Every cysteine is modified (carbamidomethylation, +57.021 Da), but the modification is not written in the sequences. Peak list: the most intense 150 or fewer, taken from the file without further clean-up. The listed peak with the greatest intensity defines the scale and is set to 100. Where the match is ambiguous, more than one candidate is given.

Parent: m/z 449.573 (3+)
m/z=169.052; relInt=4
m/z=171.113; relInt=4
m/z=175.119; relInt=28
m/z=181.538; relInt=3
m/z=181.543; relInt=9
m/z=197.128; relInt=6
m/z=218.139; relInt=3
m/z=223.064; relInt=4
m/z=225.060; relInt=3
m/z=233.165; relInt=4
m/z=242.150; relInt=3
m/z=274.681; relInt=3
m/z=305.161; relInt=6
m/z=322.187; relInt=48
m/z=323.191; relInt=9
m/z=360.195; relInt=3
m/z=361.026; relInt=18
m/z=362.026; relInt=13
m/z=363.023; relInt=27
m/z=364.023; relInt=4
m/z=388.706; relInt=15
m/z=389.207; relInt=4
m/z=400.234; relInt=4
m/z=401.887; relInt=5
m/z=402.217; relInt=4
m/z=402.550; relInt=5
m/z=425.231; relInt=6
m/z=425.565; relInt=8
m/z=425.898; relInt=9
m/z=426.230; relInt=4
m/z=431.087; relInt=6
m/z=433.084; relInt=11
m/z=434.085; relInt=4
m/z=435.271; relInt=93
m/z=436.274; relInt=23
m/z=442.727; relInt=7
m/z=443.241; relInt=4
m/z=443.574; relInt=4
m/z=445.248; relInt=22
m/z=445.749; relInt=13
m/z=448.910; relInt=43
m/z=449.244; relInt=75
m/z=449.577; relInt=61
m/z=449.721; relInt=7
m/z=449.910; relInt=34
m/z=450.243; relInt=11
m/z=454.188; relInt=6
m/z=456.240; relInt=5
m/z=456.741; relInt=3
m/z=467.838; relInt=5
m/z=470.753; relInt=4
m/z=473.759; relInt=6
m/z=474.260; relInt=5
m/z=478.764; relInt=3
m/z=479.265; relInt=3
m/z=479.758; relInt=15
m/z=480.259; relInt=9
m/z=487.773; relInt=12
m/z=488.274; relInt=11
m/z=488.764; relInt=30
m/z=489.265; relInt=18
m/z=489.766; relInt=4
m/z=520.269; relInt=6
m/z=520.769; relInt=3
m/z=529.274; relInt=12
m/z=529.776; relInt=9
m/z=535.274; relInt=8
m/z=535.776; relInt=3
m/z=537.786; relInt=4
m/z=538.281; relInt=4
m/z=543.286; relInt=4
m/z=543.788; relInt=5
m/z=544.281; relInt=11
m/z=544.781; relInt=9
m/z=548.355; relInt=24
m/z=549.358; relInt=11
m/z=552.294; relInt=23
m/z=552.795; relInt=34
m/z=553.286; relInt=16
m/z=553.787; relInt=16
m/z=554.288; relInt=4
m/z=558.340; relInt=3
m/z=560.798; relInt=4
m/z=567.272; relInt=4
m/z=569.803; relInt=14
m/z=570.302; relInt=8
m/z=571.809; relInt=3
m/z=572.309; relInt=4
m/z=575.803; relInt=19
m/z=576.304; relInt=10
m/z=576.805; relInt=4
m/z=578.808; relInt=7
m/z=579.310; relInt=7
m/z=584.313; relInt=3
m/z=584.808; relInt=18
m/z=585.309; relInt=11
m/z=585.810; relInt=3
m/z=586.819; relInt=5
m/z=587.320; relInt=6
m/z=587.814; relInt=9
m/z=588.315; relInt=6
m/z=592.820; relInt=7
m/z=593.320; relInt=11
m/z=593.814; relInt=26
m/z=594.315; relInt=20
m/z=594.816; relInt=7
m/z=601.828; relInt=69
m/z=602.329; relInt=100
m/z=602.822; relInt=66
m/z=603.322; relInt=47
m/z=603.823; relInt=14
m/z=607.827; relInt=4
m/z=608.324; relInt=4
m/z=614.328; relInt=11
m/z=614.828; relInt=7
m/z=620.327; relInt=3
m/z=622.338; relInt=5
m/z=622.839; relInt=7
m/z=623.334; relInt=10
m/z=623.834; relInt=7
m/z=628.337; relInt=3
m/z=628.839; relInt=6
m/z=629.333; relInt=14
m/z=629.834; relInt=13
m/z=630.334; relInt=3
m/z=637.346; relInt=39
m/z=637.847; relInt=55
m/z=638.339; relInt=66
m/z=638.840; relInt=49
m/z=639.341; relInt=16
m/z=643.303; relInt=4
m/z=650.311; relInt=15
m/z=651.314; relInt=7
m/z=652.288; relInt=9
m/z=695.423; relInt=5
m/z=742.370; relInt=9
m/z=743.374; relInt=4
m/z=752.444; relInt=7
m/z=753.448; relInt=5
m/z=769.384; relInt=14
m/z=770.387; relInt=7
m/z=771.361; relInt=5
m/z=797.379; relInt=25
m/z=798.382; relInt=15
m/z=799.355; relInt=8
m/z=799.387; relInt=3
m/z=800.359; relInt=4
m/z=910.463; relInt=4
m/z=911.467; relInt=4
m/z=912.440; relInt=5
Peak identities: no assignments
Interpretation: none found

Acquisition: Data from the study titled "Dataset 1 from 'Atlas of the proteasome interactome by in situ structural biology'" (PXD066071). Sample organism: Homo sapiens. In situ photo-crosslinking (SDA, UV) of HCT116 cells with a tagged proteasome subunit, followed by pull-down and crosslinking mass spectrometry to map proteasome interactions. These runs are size-exclusion fractions of enriched crosslinked peptides from the 26S proteasome, measured with a BoxCar method. Conditions of this sample: treatment: in situ SDA crosslinking with UV; fraction: SEC fraction 9. The proteins had been digested by trypsin. Instrument = Orbitrap Eclipse.